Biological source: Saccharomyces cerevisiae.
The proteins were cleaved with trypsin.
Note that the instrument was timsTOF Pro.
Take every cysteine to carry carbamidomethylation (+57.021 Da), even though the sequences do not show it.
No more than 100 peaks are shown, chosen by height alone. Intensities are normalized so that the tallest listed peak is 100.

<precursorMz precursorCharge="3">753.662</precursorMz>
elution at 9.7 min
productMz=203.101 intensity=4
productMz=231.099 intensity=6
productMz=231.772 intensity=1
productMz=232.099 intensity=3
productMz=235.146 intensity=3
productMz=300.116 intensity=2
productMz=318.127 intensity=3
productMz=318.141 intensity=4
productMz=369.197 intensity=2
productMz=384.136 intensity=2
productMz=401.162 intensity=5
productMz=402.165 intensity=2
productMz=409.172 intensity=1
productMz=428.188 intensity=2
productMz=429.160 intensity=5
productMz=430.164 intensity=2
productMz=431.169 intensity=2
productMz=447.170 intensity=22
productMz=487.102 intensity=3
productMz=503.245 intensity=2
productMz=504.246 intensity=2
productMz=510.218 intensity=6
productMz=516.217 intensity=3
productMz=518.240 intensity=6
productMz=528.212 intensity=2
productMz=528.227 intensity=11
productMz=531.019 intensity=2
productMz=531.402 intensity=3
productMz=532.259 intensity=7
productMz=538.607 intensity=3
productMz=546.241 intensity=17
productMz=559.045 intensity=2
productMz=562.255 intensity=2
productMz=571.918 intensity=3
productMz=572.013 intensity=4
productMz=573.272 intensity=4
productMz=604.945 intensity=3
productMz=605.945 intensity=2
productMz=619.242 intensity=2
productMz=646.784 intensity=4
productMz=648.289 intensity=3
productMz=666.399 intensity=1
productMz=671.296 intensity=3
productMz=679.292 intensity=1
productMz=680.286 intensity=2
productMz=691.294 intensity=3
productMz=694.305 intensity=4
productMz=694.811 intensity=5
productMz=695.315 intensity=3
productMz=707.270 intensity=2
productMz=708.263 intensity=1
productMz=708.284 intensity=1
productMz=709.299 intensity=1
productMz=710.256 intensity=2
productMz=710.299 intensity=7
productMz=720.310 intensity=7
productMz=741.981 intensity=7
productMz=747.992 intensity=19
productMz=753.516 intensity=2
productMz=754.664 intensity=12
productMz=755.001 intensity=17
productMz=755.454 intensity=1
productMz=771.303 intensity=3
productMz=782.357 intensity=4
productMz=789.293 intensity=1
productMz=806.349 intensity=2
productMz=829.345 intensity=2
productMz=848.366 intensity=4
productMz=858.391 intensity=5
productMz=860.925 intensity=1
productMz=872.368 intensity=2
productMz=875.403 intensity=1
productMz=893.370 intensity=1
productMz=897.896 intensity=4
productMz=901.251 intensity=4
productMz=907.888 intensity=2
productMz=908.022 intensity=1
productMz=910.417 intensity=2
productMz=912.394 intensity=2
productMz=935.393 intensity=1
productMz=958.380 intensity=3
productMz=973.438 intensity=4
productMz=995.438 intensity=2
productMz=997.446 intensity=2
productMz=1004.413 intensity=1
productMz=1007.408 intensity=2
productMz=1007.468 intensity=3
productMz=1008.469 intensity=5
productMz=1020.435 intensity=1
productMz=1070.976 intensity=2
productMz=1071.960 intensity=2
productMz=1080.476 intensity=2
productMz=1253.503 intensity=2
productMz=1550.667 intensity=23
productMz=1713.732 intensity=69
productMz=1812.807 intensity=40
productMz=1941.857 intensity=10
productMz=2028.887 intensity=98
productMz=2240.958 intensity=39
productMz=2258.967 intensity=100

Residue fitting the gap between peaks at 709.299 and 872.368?
Gap of 163.069 observed, consistent with residue mass 163.063 for tyrosine (Y).

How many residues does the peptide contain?
A total of 18 residues.

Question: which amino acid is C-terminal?
R, that is, arginine.

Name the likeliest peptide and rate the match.
1) TESEVYYENHPQSYYHGR (0.99)

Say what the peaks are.
a2 (203.101); b2 (231.099); b3-H2O (300.116); b3 (318.127); y3 (369.197); b4-H2O (429.160); b4-H2O iso1 (430.164); b4 (447.170); y8²⁺ (504.246); b5-H2O (528.227); y4 (532.259); b5 (546.241); b6-H2O (691.294); y11²⁺ (694.305); y11²⁺ iso1 (694.811); y11²⁺ iso2 (695.315); b6 (709.299); precursor-NH3³⁺ (747.992); y6 (782.357); y13-H2O²⁺ (848.366); b7 (872.368); y14-H2O²⁺ (897.896); y7 (910.417); y8 (1007.468); y12 (1550.667); y13 (1713.732); y14 (1812.807); y15 (1941.857); y16 (2028.887); precursor (2258.967)

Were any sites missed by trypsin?
Missed cleavages: none.

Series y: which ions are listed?
y3, y4, y6, y7, y8, y11, y12, y13, y14, y15 and y16.

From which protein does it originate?
MAP-homologous protein 1 (MHP1, P43638), residues 222 to 239.